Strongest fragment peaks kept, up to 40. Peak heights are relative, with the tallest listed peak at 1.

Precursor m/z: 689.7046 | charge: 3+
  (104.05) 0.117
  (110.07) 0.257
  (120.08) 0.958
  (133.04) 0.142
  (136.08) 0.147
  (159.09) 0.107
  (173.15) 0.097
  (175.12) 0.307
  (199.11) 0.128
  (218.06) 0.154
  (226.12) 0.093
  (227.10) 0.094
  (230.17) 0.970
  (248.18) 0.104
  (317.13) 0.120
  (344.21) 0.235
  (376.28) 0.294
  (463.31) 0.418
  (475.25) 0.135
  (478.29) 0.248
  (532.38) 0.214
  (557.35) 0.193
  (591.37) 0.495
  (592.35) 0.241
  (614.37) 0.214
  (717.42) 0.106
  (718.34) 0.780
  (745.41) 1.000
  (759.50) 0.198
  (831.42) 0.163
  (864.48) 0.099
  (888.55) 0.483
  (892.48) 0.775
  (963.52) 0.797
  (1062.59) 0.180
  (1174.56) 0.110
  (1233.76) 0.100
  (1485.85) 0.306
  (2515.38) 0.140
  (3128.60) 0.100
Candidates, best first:
* [+229.1629]-IVDGMFAVC[+57.0215]GVPESK[+229.1629] [99%]
Modifications: a TMT 6/10/11-plex tag on the N-terminus, carbamidomethylation on C9 and a TMT 6/10/11-plex tag on K15 | Precursor mass error: -1.3 ppm | Explained intensity: 59% | Order taken from the database: I1-D3, C9-P12
Explained peaks:
  (104.05) 0.117 [imm. M]
  (110.07) 0.257 [n/a]
  (120.08) 0.958 [imm. F]
  (133.04) 0.142 [imm. C(cam)]
  (136.08) 0.147 [n/a]
  (159.09) 0.107 [n/a]
  (173.15) 0.097 [n/a]
  (175.12) 0.307 [n/a]
  (199.11) 0.128 [int PE-CO]
  (218.06) 0.154 [int C[+57.0215]G]
  (226.12) 0.093 [n/a]
  (227.10) 0.094 [int PE]
  (230.17) 0.970 [tag ion]
  (248.18) 0.104 [n/a]
  (317.13) 0.120 [int VC[+57.0215]G]
  (344.21) 0.235 [n/a]
  (376.28) 0.294 [y1]
  (463.31) 0.418 [y2]
  (475.25) 0.135 [n/a]
  (478.29) 0.248 [n/a]
  (532.38) 0.214 [n/a]
  (557.35) 0.193 [b3]
  (591.37) 0.495 [n/a]
  (592.35) 0.241 [y3]
  (614.37) 0.214 [b4]
  (717.42) 0.106 [a5]
  (718.34) 0.780 [n/a]
  (745.41) 1.000 [b5]
  (759.50) 0.198 [n/a]
  (831.42) 0.163 [n/a]
  (864.48) 0.099 [a6]
  (888.55) 0.483 [n/a]
  (892.48) 0.775 [b6]
  (963.52) 0.797 [b7]
  (1062.59) 0.180 [b8]
  (1174.56) 0.110 [n/a]
  (1233.76) 0.100 [n/a]
  (1485.85) 0.306 [n/a]
  (2515.38) 0.140 [n/a]
  (3128.60) 0.100 [n/a]

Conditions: This one is from Homo sapiens. Experimental condition: material: esophageal biopsy; multiplexed: Barrett's esophagus, paired adjacent normal and non-Barrett's control biopsies. Protein cleavage by trypsin. Source instrument: Q Exactive HF-X. Charge deconvolution was applied to those fragments whose charge was readable.